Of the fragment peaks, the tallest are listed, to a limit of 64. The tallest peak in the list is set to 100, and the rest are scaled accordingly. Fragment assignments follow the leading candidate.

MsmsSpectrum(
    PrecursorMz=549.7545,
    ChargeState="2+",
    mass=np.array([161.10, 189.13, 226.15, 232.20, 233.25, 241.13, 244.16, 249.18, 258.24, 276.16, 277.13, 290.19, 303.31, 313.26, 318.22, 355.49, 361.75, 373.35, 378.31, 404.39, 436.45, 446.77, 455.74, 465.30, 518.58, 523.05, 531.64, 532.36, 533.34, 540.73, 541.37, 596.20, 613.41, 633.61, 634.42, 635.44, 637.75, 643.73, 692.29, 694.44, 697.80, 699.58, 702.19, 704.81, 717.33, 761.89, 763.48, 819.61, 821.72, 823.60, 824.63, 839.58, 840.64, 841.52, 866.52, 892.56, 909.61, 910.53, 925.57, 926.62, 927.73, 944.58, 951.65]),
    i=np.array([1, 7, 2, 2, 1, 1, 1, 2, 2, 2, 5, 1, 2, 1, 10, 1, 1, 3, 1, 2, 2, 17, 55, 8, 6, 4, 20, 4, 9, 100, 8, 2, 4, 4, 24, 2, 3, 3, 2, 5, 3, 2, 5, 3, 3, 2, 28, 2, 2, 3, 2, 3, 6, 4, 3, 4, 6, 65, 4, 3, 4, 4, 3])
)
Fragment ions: 226.15 -> y2 +AK[Label:13C(6)15N(2)], 373.35 -> y3 +F, 533.34 -> y4 +C[Carbamidomethyl], 634.42 -> y5 +T, 763.48 -> y6 +E, 910.53 -> y7 +F, 455.74 -> y7++, 189.13 -> b2 +ST, 465.30 -> b4 +FE, 944.58 -> b8, 892.56 -> y7-H2O, 446.77 -> y7-H2O++, 318.22 -> b3-H2O, 540.73 -> precursor-H2O++, 635.44 -> y5 iso1
Putative peptide: STFETC[Carbamidomethyl]FAK[Label:13C(6)15N(2)] - 0.99
PTMs: carbamidomethylation on C6 and a heavy SILAC label on K9 | Elemental formula: C42[13C]6H71N9[15N]2O16S | Precursor error: +0.1 ppm | Cleavages seen: 7 of 8 | From protein: homocysteine desulfhydrase (NWMN_0351, A0A0H3KEB2) | Location: 51-59 | Measured neutral mass: 1097.494 Da | Order not shown by the fragments: S1-T2

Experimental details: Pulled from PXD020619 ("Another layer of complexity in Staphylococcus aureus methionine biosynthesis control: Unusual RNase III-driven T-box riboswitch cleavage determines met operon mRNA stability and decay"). Species: Staphylococcus aureus subsp. aureus str. Newman. The sample: strain: Newman; material: cells; medium: chemically defined medium without methionine; treatment: methionine addition after methionine deprivation; dose: 10 mM methionine. The protein sample was treated with trypsin for digestion. Low-resolution MS/MS; allow 0.5 m/z on fragment masses.